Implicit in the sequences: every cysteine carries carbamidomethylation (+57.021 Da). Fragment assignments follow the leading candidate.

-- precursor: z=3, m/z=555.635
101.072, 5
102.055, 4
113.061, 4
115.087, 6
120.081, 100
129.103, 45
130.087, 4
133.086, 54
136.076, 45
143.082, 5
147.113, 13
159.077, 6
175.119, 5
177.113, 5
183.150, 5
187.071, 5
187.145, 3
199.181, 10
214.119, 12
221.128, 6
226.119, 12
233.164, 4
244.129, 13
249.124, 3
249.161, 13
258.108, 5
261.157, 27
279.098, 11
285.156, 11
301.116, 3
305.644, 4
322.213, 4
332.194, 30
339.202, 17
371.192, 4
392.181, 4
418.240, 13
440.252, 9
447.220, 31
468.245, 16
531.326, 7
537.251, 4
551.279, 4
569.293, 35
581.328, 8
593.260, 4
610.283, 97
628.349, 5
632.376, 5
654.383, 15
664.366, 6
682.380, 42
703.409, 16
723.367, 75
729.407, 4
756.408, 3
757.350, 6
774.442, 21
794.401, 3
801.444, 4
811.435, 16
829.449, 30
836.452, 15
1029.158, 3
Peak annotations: 147.113 (y1 +K) | 261.157 (y2 +N) | 332.194 (y3 +A) | 447.220 (y4 +D) | 610.283 (y5 +Y) | 305.644 (y5^2) | 723.367 (y6 +L) | 836.452 (y7 +L) | 440.252 (b4) | 569.293 (b5 +E) | 682.380 (b6 +L) | 829.449 (b7 +F) | 129.103 (y1-H2O) | 130.087 (y1-NH3) | 244.129 (y2-NH3) | 593.260 (y5-NH3) | 551.279 (b5-H2O) | 664.366 (b6-H2O) | 811.435 (b7-H2O) | 654.383 (a6) | 159.077 (int(DA-CO)) | 187.071 (int(DA)) | 258.108 (int(QE)) | 279.098 (int(YD)) | 301.116 (int(DAN)) | 339.202 (int(PLQ)) | 371.192 (int(LQE)) | 392.181 (int(LYD)) | 468.245 (int(PLQE)) | 581.328 (int(PLQEL)) | 101.072 (imm. Q) | 102.055 (imm. E) | 120.081 (imm. F) | 136.076 (imm. Y)
Proposed peptide: TPLQELFLLYDANK
How sure: 0.99
Calculated mass: 1663.8821 Da; Matched intensity: 74%; Cleavages seen: 10 of 13; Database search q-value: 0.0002; Source protein: non-specific serine/threonine protein kinase (Tb05.26K5.430, Q57ZV8); Order taken from the database: T1-Q4

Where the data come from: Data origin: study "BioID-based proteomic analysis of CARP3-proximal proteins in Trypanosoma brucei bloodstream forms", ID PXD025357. Sample organism: Trypanosoma brucei. The peptides result from digestion with trypsin. Spectrometer: Q Exactive. Fragment m/z values are singly charged equivalents where a charge could be assigned, and as recorded otherwise.